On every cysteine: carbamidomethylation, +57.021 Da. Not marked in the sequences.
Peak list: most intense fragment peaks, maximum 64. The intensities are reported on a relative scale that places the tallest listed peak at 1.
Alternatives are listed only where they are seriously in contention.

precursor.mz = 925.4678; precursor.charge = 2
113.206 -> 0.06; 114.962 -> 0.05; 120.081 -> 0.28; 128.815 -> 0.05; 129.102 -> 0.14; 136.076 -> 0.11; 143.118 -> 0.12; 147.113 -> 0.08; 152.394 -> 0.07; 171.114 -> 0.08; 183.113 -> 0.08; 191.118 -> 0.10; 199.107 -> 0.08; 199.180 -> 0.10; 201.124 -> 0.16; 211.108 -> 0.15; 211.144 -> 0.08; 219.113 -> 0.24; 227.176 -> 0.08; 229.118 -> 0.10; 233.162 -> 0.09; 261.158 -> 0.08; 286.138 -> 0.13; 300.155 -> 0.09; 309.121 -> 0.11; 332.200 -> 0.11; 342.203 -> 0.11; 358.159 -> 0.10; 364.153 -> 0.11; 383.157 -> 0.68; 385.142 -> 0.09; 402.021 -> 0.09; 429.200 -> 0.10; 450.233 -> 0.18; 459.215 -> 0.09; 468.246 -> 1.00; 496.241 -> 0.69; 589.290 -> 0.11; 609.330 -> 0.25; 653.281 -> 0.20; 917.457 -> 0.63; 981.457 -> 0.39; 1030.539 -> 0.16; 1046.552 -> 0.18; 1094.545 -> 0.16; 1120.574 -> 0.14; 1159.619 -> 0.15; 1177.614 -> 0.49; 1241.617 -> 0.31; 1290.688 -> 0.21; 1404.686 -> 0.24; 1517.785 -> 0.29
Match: (pyro)-QVDGIIFLGGTITEEM(ox)K
How sure: very high, 99%
Not ruled out: none found
Formula: C82H132N18O28S
Error: +1.7 ppm
Cleavages seen: 8 of 16
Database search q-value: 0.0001
From protein: Catabolite control protein A (ccpA, P67655)
Species: Staphylococcus aureus
Observed mass: 1848.921 Da
Order not fixed by the main ion series: Q1-V2, D3-G4, G9-I12, T13-M16
Ion assignments:
147.11 y1+ +K
653.28 y5+
981.46 y9+
1094.55 y10+ +L
1241.62 y11+ +F
211.11 b2+ +(pyro)-QV
383.16 b4+ +DG
496.24 b5+ +I
609.33 b6+ +I
129.10 y1-H2O+
917.46 y9-CH4SO+
1030.54 y10-CH4SO+
1177.61 y11-CH4SO+
1290.69 y12-CH4SO+
183.11 a2+
468.25 a5+
286.14 int. DGI
120.08 imm. F

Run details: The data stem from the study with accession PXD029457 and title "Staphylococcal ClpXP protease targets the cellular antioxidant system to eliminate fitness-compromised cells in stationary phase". Sampled organism(s): Staphylococcus aureus. Digestion was done with trypsin. Spectra were acquired on Orbitrap Fusion Lumos.